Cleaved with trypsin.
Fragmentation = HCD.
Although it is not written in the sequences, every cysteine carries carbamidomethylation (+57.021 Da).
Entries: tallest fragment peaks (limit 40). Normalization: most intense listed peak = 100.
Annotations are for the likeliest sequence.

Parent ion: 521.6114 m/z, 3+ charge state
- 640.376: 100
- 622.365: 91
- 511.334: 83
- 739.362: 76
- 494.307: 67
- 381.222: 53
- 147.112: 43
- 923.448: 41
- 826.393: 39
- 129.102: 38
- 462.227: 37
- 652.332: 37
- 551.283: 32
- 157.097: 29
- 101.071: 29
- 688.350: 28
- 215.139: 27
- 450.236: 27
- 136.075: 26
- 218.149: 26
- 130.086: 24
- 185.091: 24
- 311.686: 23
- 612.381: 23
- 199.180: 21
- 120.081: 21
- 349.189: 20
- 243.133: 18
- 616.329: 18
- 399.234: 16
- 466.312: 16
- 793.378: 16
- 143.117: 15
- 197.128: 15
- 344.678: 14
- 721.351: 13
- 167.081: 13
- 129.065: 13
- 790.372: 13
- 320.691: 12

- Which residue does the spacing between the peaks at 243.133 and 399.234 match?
  Spacing 156.101 -> arginine (R), residue mass 156.101.

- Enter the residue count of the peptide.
  Length: 14 residues.

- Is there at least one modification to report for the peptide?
  None.

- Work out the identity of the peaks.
  m/z 101.071: immonium Q
m/z 129.102: y1-H2O
m/z 130.086: y1-NH3
m/z 147.112: y1
m/z 157.097: int. PS-CO
m/z 167.081: int. PS-H2O
m/z 185.091: int. PS
m/z 215.139: a2
m/z 218.149: y2
m/z 243.133: b2
m/z 311.686: b5-H2O++
m/z 320.691: b5++
m/z 349.189: y3
m/z 381.222: b3-H2O
m/z 399.234: b3
m/z 450.236: y4
m/z 462.227: y9++
m/z 494.307: b4-H2O
m/z 511.334: int. LRLQ
m/z 551.283: y5
m/z 612.381: a5
m/z 622.365: b5-H2O
m/z 640.376: b5
m/z 652.332: y6
m/z 721.351: y7-H2O
m/z 739.362: y7
m/z 826.393: y8
m/z 923.448: y9

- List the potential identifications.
  ELRLQPSSTTTMAK (confidence 99%)

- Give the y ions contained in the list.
  y1, y2, y3, y4, y5, y6, y7, y8 and y9.

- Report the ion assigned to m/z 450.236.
  m/z 450.236 corresponds to y4, i.e. the last 4 residues (TMAK), charge 1+.

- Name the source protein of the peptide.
  Diamine oxidase [copper-containing] (AOC1, P19801), residues 53 to 66.

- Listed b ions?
  b2, b3 and b5.